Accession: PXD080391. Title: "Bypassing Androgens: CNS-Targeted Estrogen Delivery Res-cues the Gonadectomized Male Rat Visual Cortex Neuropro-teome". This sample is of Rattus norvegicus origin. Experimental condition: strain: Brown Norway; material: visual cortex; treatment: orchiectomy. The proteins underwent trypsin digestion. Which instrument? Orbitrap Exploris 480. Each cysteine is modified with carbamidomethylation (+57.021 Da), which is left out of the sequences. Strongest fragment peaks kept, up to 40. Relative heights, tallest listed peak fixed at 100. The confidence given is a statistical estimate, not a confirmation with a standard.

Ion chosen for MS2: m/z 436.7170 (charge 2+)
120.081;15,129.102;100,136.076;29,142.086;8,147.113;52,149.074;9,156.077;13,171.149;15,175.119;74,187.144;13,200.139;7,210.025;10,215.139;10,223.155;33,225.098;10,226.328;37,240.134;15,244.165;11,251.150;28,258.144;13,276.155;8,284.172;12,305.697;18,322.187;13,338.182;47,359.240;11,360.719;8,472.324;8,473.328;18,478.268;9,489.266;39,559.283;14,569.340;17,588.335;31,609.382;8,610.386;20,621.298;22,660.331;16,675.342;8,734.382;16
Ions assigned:
m/z 129.102: y1-18
m/z 147.113: y1
m/z 569.340: y5
m/z 284.172: y2
ID: DGMTALHK, probable
Modifications: none
Molecular formula: C36H61N11O12S
Theoretical neutral mass: 871.4222 Da
Share of listed intensity explained: 21%
Residues whose order the peaks leave open: D1-M3, T4-L6